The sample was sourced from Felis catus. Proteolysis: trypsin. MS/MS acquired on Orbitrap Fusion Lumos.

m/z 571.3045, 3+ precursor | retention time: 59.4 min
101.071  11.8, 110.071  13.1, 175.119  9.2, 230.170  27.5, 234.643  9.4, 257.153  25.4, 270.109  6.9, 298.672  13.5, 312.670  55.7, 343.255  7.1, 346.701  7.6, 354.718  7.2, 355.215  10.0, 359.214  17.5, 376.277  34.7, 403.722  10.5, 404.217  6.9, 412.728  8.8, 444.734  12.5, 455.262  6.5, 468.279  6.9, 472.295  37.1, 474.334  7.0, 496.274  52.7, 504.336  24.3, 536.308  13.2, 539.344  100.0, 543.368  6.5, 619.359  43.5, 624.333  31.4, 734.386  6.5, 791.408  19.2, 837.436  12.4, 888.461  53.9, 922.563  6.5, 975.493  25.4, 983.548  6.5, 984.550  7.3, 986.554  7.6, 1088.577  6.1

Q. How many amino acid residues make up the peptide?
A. 13 amino acid residues.

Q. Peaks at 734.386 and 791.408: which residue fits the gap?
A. That is a gap of 57.022, so it matches glycine (G) (residue mass 57.021).

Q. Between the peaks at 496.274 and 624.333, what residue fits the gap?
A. Observed 128.059, residue mass 128.059, matched to glutamine (Q).

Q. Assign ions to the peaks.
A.
- 175.119: y(1)
- 619.359: y(5)
- 734.386: y(6)
- 791.408: y(7)
- 888.461: y(8)
- 444.734: y(8)^2
- 975.493: y(9)
- 1088.577: y(10)
- 359.214: b(1)
- 496.274: b(2)
- 624.333: b(3)
- 312.670: b(3)^2
- 412.728: b(5)^2
- 455.262: y(4)-NH3
- 403.722: b(5)-H2O^2
- 404.217: b(5)-NH3^2
- 468.279: a(2)
- 270.109: PGD internal
- 101.071: imm Q
- 110.071: imm H
- 230.170: whole tag

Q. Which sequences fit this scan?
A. [+229.1629]-EHQISPGDFPSLR
How sure: confident
Other possibilities: none close